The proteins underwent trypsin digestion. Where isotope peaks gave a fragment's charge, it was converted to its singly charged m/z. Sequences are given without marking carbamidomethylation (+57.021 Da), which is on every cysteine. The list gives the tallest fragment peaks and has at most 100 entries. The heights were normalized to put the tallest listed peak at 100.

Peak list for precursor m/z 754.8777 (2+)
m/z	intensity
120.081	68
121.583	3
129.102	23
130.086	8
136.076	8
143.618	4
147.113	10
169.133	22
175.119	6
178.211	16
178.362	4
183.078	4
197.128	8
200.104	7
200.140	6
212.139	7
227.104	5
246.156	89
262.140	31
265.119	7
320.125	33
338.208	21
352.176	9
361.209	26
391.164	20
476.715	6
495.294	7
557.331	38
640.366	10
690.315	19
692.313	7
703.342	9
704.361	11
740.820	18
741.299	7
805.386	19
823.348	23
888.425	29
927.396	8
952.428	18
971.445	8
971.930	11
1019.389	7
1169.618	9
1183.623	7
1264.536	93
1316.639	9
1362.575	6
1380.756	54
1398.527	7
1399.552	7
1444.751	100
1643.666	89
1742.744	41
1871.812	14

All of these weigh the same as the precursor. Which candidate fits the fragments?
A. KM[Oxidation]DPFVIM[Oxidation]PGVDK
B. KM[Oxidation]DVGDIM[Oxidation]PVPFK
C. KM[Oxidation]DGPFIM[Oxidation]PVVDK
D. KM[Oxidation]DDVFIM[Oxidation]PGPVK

Selected: C, KM[Oxidation]DGPFIM[Oxidation]PVVDK.

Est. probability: 0.99
Peak annotations: {"120.081": "imm. F", "129.102": "y1-H2O", "130.086": "y1-NH3", "147.113": "y1", "212.139": "b2-CH4SO", "262.140": "y2", "361.209": "y3", "391.164": "b3", "476.715": "b8++", "557.331": "y5", "640.366": "y6-CH4SO", "692.313": "b6", "704.361": "y6", "805.386": "b7", "888.425": "b8-CH4SO", "952.428": "b8", "1169.618": "y11-CH4SO", "1183.623": "b11-CH4SO"}